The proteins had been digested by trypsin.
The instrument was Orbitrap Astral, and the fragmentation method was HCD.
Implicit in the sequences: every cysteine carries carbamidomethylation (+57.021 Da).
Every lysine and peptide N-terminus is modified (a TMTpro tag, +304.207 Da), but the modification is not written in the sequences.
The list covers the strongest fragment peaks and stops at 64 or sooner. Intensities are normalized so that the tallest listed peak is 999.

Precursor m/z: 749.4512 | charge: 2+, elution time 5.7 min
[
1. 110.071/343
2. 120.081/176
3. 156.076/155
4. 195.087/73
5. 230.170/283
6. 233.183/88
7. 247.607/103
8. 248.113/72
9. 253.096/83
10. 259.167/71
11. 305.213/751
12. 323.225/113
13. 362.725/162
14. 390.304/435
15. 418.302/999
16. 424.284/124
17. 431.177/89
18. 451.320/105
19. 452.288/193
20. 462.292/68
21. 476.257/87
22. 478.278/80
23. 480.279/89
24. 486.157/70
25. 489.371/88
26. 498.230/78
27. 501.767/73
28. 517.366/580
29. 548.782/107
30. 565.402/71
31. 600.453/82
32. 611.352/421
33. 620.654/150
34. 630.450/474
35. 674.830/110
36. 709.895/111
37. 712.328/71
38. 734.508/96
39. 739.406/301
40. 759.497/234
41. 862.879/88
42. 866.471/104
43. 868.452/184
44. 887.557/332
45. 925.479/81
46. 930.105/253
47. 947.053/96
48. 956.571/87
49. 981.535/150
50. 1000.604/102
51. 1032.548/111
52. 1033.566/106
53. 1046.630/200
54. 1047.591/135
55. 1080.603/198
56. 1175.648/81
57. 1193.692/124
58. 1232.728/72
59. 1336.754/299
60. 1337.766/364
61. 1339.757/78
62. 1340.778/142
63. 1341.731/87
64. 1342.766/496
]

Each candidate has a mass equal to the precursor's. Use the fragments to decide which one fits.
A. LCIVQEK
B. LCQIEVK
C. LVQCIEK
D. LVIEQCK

D, LVIEQCK. How many b and y ions does each candidate match? 4 for A, 4 for B, 6 for C and 12 for D.

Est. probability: 99%
Assigned peaks: 305.213 [intact tag], 390.304 [a1], 418.302 [b1], 451.320 [y1], 489.371 [a2], 517.366 [b2], 611.352 [y2], 630.450 [b3], 739.406 [y3], 759.497 [b4], 868.452 [y4], 887.557 [b5], 981.535 [y5], 1047.591 [b6], 1080.603 [y6]